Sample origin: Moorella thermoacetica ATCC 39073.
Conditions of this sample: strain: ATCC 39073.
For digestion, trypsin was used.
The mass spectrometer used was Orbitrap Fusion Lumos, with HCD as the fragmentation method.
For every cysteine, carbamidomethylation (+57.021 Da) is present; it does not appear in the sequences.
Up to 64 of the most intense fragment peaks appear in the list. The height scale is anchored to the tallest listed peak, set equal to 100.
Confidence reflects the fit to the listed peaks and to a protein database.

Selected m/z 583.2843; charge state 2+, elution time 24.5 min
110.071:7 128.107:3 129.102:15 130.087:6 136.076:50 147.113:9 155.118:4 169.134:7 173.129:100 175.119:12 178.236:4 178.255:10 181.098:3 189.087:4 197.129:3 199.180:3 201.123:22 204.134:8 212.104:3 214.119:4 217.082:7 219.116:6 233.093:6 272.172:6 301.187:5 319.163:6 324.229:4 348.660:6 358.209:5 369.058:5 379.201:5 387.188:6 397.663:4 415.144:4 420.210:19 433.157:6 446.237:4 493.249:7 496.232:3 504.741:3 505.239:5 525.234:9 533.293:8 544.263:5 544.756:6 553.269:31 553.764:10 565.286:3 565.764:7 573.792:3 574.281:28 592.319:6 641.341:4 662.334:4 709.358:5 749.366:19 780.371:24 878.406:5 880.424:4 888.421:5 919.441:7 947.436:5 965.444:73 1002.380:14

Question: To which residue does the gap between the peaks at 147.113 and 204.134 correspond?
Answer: The residue matching the gap of 57.021 is glycine (G), residue mass 57.021.

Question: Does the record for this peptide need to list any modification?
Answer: No modifications to list.

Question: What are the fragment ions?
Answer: 147.113 (y1), 204.134 (y2), 319.163 (y3), 420.210 (y4), 533.293 (y5), 662.334 (y6), 749.366 (y7), 878.406 (y8), 965.444 (y9), 201.123 (b2), 129.102 (y1-H2O), 130.087 (y1-NH3), 947.436 (y9-H2O), 173.129 (a2), 574.281 (parent-H2O++), 189.087 (int SE-CO), 217.082 (int SE), 387.188 (int ITDG), 433.157 (int SESE)

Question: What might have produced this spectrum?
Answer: TVSESEITDGK (99%)